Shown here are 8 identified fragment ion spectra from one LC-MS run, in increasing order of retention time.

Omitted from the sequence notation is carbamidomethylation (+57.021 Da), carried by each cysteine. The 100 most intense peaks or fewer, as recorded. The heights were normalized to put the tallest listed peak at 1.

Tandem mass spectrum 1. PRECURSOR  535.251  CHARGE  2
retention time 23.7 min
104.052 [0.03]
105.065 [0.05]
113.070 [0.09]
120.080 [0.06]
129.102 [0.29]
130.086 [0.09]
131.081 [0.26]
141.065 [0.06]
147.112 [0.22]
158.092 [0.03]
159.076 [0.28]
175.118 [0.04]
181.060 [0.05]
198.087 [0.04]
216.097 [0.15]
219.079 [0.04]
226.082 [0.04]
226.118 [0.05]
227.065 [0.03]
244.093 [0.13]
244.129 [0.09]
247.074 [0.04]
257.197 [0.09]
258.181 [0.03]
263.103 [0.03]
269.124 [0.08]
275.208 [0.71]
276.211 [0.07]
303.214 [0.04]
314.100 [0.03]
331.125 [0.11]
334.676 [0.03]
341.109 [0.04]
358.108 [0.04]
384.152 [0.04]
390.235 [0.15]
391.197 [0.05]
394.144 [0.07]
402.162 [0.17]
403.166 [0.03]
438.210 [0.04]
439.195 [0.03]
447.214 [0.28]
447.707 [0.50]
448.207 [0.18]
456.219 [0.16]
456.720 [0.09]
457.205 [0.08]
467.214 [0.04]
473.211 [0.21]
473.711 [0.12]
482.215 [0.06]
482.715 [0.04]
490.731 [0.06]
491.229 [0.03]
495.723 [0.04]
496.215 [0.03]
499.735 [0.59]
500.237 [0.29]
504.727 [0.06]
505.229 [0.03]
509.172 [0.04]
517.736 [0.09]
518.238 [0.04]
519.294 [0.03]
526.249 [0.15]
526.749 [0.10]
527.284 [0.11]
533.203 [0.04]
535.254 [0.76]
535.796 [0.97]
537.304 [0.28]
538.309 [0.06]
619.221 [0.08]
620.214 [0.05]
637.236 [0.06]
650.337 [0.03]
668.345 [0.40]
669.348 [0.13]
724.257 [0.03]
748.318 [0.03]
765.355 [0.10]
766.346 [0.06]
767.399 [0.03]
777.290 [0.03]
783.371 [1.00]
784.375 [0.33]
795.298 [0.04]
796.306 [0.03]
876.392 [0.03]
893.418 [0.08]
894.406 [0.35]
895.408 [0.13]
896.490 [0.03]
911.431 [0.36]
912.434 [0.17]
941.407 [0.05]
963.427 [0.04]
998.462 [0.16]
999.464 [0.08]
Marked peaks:
m/z 147.112: y1 +K
m/z 275.208: y2 +K
m/z 390.235: y3 +D
m/z 537.304: y4 +F
m/z 668.345: y5 +M
m/z 334.676: y5++
m/z 783.371: y6 +D
m/z 911.431: y7 +Q
m/z 456.219: y7++
m/z 998.462: y8 +S
m/z 499.735: y8++
m/z 159.076: b2 +AS
m/z 402.162: b4 +QD
m/z 533.203: b5 +M
m/z 795.298: b7 +FD
m/z 129.102: y1-H2O
m/z 130.086: y1-NH3
m/z 257.197: y2-H2O
m/z 258.181: y2-NH3
m/z 519.294: y4-H2O
m/z 650.337: y5-H2O
m/z 765.355: y6-H2O
m/z 766.346: y6-NH3
m/z 893.418: y7-H2O
m/z 894.406: y7-NH3
m/z 447.214: y7-H2O++
m/z 447.707: y7-NH3++
m/z 490.731: y8-H2O++
m/z 141.065: b2-H2O
m/z 269.124: b3-H2O
m/z 384.152: b4-H2O
m/z 777.290: b7-H2O
m/z 131.081: a2
m/z 526.249: prec-H2O++
m/z 535.254: prec++
m/z 198.087: internal SQ-H2O
m/z 216.097: internal SQ
m/z 219.079: internal DM-CO
m/z 244.093: internal QD
m/z 244.129: internal DK
m/z 247.074: internal DM
m/z 263.103: internal FD
m/z 331.125: internal SQD
m/z 391.197: internal FDK
m/z 394.144: internal DMF
m/z 509.172: internal DMFD
m/z 104.052: imm(M)
m/z 120.080: imm(F)
m/z 276.211: y2 M+1
m/z 403.166: b4 M+1
m/z 448.207: y7-NH3++ M+1
m/z 456.720: y7++ M+1
m/z 491.229: y8-H2O++ M+1
m/z 500.237: y8++ M+1
m/z 526.749: prec-H2O++ M+1
m/z 538.309: y4 M+1
m/z 669.348: y5 M+1
m/z 784.375: y6 M+1
m/z 796.306: b7 M+1
m/z 895.408: y7-NH3 M+1
m/z 912.434: y7 M+1
m/z 999.464: y8 M+1
Matches:
* ASQDMFDKK (0.99)

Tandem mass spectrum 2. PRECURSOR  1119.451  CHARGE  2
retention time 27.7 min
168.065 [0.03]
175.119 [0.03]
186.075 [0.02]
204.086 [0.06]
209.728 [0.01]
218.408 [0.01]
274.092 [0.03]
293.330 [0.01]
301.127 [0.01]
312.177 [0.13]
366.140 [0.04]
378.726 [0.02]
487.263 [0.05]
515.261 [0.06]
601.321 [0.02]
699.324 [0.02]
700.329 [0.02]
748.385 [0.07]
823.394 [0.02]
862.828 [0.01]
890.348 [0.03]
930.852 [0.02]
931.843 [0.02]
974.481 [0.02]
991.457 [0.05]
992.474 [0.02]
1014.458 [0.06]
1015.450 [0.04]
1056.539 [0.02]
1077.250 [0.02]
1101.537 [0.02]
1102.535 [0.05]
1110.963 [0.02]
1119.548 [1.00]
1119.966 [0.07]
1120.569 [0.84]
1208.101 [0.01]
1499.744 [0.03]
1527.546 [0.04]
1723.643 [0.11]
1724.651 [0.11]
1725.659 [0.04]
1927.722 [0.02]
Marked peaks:
m/z 175.119: y1 +R
m/z 312.177: y2 +H
m/z 890.348: y7
m/z 1527.546: y13
m/z 1723.643: y15 +PV
m/z 930.852: y16++ +H
m/z 515.261: b4
m/z 862.828: b15++
m/z 487.263: a4
m/z 1724.651: y15 M+1
m/z 1725.659: y15 M+2
Matches:
* TLYHPVSGSCMDCSESDHR (0.90)

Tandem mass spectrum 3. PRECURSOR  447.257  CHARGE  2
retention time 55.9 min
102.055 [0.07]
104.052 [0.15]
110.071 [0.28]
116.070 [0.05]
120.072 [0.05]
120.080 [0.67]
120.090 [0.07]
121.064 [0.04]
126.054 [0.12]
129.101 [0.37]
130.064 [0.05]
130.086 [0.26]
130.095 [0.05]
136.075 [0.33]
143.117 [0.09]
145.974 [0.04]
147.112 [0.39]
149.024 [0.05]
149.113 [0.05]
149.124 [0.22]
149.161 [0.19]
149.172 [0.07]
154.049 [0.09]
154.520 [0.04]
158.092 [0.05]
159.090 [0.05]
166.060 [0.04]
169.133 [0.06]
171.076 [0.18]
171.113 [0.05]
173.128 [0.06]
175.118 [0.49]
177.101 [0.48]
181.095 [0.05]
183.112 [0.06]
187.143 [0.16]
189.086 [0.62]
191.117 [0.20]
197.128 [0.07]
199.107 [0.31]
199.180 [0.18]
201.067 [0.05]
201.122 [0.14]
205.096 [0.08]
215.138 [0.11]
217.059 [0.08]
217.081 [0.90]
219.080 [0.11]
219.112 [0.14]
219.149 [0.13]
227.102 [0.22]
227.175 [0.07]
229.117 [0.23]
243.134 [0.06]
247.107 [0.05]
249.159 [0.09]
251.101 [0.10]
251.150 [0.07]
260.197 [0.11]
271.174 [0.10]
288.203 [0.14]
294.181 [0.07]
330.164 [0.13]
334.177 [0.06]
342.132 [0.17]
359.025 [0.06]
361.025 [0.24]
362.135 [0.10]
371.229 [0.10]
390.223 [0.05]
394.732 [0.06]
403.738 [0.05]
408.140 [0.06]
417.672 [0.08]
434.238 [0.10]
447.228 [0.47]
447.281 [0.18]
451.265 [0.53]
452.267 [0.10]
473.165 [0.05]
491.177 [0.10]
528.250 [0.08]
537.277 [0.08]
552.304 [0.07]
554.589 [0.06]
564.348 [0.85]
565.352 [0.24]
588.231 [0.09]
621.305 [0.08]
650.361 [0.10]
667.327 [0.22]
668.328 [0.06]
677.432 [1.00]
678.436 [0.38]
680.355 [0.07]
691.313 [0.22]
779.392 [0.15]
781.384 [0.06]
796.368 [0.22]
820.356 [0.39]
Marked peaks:
m/z 175.118: y1 +R
m/z 288.203: y2 +I
m/z 451.265: y3 +Y
m/z 564.348: y4 +L
m/z 677.432: y5 +I
m/z 403.738: y6++ +E
m/z 217.081: b2 +SE
m/z 330.164: b3 +I
m/z 158.092: y1-NH3
m/z 271.174: y2-NH3
m/z 434.238: y3-NH3
m/z 394.732: y6-H2O++
m/z 189.086: a2
m/z 102.055: imm(E)
m/z 136.075: imm(Y)
m/z 452.267: y3 M+1
m/z 565.352: y4 M+1
m/z 678.436: y5 M+1
Matches:
* SEILYIR (0.99)

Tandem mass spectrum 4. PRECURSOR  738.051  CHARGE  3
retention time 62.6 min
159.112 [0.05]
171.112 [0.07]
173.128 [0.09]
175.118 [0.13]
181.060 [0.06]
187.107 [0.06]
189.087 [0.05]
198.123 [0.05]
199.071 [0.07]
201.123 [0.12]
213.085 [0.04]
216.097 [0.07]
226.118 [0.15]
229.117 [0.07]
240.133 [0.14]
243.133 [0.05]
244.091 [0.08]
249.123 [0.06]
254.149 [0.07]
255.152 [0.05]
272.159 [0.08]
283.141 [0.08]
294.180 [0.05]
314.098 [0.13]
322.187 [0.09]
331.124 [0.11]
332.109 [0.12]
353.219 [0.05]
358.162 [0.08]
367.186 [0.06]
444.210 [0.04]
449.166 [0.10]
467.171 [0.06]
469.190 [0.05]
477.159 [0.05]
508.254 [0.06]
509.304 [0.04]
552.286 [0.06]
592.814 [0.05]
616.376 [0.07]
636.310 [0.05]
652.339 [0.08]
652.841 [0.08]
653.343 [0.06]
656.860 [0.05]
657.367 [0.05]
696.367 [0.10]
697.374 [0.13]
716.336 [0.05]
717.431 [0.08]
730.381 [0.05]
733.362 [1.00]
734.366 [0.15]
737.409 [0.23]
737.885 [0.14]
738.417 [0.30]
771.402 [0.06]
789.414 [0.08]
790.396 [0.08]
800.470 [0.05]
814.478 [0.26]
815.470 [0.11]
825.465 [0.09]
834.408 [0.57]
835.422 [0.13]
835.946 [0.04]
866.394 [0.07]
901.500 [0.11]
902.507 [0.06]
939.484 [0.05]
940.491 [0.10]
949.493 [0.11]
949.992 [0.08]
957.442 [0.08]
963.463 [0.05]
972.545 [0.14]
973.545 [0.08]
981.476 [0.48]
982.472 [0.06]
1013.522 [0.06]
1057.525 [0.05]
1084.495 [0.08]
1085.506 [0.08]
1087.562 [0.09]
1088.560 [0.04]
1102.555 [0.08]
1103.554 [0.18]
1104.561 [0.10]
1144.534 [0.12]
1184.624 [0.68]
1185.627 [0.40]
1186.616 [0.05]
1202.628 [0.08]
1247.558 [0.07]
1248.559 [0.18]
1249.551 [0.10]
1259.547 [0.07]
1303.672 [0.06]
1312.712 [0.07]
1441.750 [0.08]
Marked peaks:
m/z 175.118: y1 +R
m/z 616.376: y5
m/z 717.431: y6 +T
m/z 814.478: y7 +P
m/z 901.500: y8 +S
m/z 972.545: y9 +A
m/z 1087.562: y10 +D
m/z 1184.624: y11 +P
m/z 592.814: y11++
m/z 1312.712: y12 +K
m/z 656.860: y12++
m/z 1441.750: y13 +E
m/z 949.493: y17++
m/z 1013.522: y18++ +Q
m/z 187.107: b2 +VS
m/z 771.402: b7
m/z 940.491: y17-H2O++
m/z 159.112: a2
m/z 331.124: internal SQD
m/z 358.162: internal DLE
m/z 444.210: internal SQDL
m/z 657.367: y12++ M+1
m/z 902.507: y8 M+1
m/z 949.992: y17++ M+1
m/z 973.545: y9 M+1
m/z 1088.560: y10 M+1
m/z 1185.627: y11 M+1
Matches:
* VSQDLEVEKPDASPTSLQLR (0.99)
Looks chimeric with: ESDYFTPQGEFR, 2+, precursor 738.32. Ions: y2 322.187, b3 332.109, y5 636.310, y6 733.362, y7 834.408, y8 981.476, y9 1144.534

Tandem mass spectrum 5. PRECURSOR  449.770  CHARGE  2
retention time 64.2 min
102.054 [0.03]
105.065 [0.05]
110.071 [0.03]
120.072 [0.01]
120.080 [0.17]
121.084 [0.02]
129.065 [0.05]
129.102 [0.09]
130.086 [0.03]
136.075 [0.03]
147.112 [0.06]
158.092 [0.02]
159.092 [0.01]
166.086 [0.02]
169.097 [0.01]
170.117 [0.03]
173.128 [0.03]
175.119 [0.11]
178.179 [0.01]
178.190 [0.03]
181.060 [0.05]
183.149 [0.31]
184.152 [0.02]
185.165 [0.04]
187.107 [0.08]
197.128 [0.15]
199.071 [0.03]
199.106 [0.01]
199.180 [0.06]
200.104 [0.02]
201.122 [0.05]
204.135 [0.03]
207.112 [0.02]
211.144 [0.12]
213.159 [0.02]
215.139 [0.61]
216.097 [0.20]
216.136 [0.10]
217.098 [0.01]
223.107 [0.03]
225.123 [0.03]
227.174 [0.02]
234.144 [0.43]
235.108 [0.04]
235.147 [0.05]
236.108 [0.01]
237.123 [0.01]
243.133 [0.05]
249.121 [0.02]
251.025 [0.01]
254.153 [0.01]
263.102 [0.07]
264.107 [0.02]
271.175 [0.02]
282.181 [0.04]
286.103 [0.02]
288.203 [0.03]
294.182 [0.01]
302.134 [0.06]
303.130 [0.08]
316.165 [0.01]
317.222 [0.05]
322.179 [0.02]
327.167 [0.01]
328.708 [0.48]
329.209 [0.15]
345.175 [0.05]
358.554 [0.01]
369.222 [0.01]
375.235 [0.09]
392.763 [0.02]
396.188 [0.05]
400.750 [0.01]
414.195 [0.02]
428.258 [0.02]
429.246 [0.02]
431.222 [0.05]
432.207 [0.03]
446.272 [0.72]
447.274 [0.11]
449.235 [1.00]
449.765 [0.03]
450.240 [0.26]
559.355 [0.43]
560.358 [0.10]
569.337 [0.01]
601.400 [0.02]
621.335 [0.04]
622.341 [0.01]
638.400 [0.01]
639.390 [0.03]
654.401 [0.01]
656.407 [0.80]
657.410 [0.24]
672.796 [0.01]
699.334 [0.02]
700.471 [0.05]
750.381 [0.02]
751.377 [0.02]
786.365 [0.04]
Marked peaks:
m/z 175.119: y1 +R
m/z 288.203: y2 +L
m/z 375.235: y3 +S
m/z 446.272: y4 +A
m/z 559.355: y5 +L
m/z 656.407: y6 +P
m/z 328.708: y6++
m/z 243.133: b2 +EI
m/z 158.092: y1-NH3
m/z 271.175: y2-NH3
m/z 428.258: y4-H2O
m/z 429.246: y4-NH3
m/z 638.400: y6-H2O
m/z 225.123: b2-H2O
m/z 322.179: b3-H2O
m/z 102.054: a1
m/z 215.139: a2
m/z 173.128: internal SL-CO
m/z 183.149: internal IP-CO
m/z 201.122: internal SL
m/z 211.144: internal IP
m/z 282.181: internal PLA
m/z 184.152: internal IP-CO M+1
m/z 329.209: y6++ M+1
m/z 447.274: y4 M+1
m/z 560.358: y5 M+1
m/z 657.410: y6 M+1
Matches:
* EIPLASLR (0.99)

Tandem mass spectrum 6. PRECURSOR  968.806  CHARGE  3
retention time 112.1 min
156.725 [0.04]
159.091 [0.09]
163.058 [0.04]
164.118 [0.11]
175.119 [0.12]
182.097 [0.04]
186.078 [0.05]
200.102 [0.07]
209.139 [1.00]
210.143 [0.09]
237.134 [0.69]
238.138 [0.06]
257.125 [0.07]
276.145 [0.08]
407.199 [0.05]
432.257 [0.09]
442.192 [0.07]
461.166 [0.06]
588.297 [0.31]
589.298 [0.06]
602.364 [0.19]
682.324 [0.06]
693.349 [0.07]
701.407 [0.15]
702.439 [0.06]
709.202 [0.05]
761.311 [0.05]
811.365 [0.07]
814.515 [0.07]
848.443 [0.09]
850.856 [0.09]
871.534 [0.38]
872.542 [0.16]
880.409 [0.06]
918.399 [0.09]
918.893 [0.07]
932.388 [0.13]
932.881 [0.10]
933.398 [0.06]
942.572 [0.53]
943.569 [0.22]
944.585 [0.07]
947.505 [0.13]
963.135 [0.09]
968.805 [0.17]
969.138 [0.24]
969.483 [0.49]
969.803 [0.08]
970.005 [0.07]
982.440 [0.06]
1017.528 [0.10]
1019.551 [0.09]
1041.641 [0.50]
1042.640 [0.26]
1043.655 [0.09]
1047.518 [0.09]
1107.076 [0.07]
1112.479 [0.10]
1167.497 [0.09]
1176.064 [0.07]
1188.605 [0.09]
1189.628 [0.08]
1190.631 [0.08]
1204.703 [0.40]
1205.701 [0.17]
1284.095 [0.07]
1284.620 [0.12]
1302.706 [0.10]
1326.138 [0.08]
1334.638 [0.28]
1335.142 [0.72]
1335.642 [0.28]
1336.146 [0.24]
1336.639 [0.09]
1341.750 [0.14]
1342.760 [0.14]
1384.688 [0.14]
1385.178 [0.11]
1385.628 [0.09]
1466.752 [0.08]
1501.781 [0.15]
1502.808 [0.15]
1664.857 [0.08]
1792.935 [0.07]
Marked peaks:
m/z 175.119: y1 +R
m/z 432.257: y4 +GLS
m/z 602.364: y6 +GI
m/z 814.515: y8 +LV
m/z 871.534: y9 +G
m/z 942.572: y10 +A
m/z 1041.641: y11 +V
m/z 1204.703: y12 +Y
m/z 1341.750: y13 +H
m/z 1501.781: y14 +C
m/z 1664.857: y15 +Y
m/z 1792.935: y16 +K
m/z 1047.518: y18++ +WD
m/z 1176.064: y20++ +QE
m/z 1334.638: y23++ +TSE
m/z 237.134: b2 +HV
m/z 682.324: b6
m/z 811.365: b7 +E
m/z 1112.479: b9 +WD
m/z 850.856: b13++
m/z 932.388: b14++ +Y
m/z 1326.138: y23-NH3++
m/z 407.199: b4-H2O
m/z 1385.628: b11-H2O
m/z 209.139: a2
m/z 963.135: prec-NH3+++
m/z 968.805: prec+++
m/z 159.091: imm(W)
m/z 210.143: a2 M+1
m/z 238.138: b2 M+1
m/z 872.542: y9 M+1
m/z 932.881: b14++ M+1
m/z 943.569: y10 M+1
m/z 969.138: prec+++ M+1
m/z 1042.640: y11 M+1
m/z 1205.701: y12 M+1
m/z 1335.142: y23++ M+1
m/z 1335.642: y23++ M+2
m/z 1336.146: y23++ M+3
m/z 1342.760: y13 M+1
Matches:
* HVTSEQEWDKYCHYVAGLVGIGLSR (0.99)

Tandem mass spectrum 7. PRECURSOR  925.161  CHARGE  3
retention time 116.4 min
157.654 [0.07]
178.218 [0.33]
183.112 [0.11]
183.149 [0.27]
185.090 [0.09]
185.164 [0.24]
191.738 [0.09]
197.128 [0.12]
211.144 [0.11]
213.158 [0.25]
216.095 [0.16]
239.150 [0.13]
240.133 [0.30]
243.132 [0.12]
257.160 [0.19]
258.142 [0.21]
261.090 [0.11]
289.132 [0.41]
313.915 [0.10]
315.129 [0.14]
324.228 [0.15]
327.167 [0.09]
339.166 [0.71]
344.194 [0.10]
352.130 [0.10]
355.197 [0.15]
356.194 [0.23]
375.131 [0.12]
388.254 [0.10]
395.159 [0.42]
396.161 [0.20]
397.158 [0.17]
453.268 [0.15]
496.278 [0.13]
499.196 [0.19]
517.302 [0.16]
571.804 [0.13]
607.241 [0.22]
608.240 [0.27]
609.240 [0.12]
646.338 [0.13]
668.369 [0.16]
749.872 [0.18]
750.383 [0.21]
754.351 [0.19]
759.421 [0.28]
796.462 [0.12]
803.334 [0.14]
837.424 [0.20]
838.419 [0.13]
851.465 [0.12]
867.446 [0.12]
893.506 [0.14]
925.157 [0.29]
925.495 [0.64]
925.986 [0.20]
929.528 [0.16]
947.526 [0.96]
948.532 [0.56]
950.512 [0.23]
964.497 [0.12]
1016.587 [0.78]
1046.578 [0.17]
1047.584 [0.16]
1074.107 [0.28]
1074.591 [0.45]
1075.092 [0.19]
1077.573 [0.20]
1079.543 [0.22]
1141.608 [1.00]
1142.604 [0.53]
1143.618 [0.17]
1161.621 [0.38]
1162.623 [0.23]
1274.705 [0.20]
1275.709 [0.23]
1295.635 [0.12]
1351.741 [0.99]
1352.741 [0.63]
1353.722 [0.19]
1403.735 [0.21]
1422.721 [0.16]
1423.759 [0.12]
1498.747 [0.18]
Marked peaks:
m/z 388.254: y3 +LQK
m/z 517.302: y4 +E
m/z 646.338: y5 +E
m/z 759.421: y6 +L
m/z 929.528: y8 +AV
m/z 1141.608: y10 +PD
m/z 1351.741: y12 +PL
m/z 1074.107: y19++
m/z 339.166: b3 +(-17.03)-QVQ
m/z 499.196: b4 +C
m/z 837.424: b7 +KPL
m/z 950.512: b8 +L
m/z 1079.543: b9 +E
m/z 1422.721: b12 +SQK
m/z 257.160: y2-H2O
m/z 258.142: y2-NH3
m/z 183.112: a2
m/z 925.157: prec+++
m/z 324.228: internal PLL
m/z 344.194: internal SQK
m/z 453.268: internal PLLE
m/z 496.278: internal PDAVL
m/z 925.495: prec+++ M+1
m/z 1142.604: y10 M+1
m/z 1352.741: y12 M+1
Matches:
* (-17.03)-QVQCKPLLESQKPLPDAVLEELQK (0.99)

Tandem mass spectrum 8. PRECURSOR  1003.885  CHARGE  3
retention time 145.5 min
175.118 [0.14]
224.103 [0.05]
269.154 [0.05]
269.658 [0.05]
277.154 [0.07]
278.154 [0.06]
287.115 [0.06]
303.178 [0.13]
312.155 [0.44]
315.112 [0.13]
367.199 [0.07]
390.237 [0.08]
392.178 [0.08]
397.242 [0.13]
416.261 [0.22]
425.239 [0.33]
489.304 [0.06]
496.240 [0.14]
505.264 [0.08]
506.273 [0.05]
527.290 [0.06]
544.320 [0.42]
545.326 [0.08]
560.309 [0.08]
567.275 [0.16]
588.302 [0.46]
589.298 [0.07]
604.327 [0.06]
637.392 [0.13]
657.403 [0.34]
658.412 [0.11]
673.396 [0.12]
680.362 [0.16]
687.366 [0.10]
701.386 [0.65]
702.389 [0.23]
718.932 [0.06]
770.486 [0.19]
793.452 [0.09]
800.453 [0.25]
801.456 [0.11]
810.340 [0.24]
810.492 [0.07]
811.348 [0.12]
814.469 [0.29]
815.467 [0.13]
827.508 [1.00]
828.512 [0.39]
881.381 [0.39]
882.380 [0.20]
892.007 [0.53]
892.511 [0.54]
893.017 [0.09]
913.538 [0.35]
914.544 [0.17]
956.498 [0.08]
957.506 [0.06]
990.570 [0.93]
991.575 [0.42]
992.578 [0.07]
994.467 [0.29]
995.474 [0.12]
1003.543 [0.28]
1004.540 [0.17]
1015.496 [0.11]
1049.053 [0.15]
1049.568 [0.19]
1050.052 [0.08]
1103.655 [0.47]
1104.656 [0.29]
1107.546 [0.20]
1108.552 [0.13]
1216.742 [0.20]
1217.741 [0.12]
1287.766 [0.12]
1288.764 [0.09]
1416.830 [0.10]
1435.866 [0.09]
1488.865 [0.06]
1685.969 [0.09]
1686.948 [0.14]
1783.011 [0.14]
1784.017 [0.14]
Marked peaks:
m/z 175.118: y1 +R
m/z 303.178: y2 +Q
m/z 416.261: y3 +L
m/z 544.320: y4 +Q
m/z 657.403: y5 +L
m/z 770.486: y6 +I
m/z 827.508: y7 +G
m/z 990.570: y8 +Y
m/z 1103.655: y9 +L
m/z 1216.742: y10 +L
m/z 1287.766: y11 +A
m/z 1416.830: y12 +E
m/z 1685.969: y15 +PTA
m/z 1783.011: y16 +P
m/z 892.007: y16++
m/z 1049.053: y19++ +PGC
m/z 637.392: b6
m/z 800.453: b7 +Y
m/z 913.538: b8 +I
m/z 527.290: y4-NH3
m/z 277.154: internal IY
m/z 312.155: internal PVD
m/z 315.112: internal PGC
m/z 367.199: internal PPTA
m/z 390.237: internal IYI
m/z 425.239: internal PVDI
m/z 496.240: internal PPTAE
m/z 505.264: internal DIYI
m/z 567.275: internal PPTAEA
m/z 588.302: internal PVDIY
m/z 701.386: internal PVDIYI
m/z 545.326: y4 M+1
m/z 658.412: y5 M+1
m/z 702.389: internal PVDIYI M+1
m/z 801.456: b7 M+1
m/z 828.512: y7 M+1
m/z 892.511: y16++ M+1
m/z 893.017: y16++ M+2
m/z 914.544: b8 M+1
m/z 991.575: y8 M+1
m/z 992.578: y8 M+2
m/z 1104.656: y9 M+1
m/z 1217.741: y10 M+1
m/z 1288.764: y11 M+1
m/z 1784.017: y16 M+1
Matches:
* IVPVDIYIPGCPPTAEALLYGILQLQR (0.99)

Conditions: The analysed material came from Homo sapiens. The sample: material: retinal pigment epithelium, organelle-enriched fraction; clinical group: no AMD (Minnesota Grading System stage 1). Proteins were digested with trypsin. Instrument of acquisition: Orbitrap Fusion Lumos.